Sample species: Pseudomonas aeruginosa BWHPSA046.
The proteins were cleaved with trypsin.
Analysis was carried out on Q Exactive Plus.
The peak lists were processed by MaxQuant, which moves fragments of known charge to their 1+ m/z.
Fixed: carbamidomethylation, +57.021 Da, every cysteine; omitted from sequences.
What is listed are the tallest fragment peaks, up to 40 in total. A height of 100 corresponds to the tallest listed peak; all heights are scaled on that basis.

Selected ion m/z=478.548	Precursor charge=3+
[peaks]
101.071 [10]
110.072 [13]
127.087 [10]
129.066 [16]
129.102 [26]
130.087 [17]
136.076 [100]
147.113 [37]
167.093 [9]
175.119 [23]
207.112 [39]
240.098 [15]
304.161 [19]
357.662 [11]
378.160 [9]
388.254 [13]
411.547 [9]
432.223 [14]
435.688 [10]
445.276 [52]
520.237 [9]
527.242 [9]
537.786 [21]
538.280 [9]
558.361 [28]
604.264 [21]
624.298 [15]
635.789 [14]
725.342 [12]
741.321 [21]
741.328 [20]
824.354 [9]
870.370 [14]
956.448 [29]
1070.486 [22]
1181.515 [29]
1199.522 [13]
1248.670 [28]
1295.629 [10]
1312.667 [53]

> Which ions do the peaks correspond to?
{"175.119": "y1 +R", "432.223": "y4 +DAA", "604.264": "y6 +GD", "741.328": "y7 +H", "870.370": "y8 +E", "435.688": "y8^2+", "1070.486": "y10 +TV", "1199.522": "y11 +E", "635.789": "y12^2+ +A", "1181.515": "y11-H2O", "207.112": "a2", "110.072": "imm. H", "136.076": "imm. Y"}

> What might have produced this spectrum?
YAETVEHGDDAAR
Est. probability: 0.99
Alternative assignments: n/a

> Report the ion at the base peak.
The signal at m/z 136.076 corresponds to imm. Y, namely the immonium ion of tyrosine.

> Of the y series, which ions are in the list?
y1, y4, y6, y7, y8, y10, y11 and y12.

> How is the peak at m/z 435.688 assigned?
Peak m/z 435.688 -> y8^2+: the last 8 residues (EHGDDAAR), charge 2+.

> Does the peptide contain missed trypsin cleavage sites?
There are none.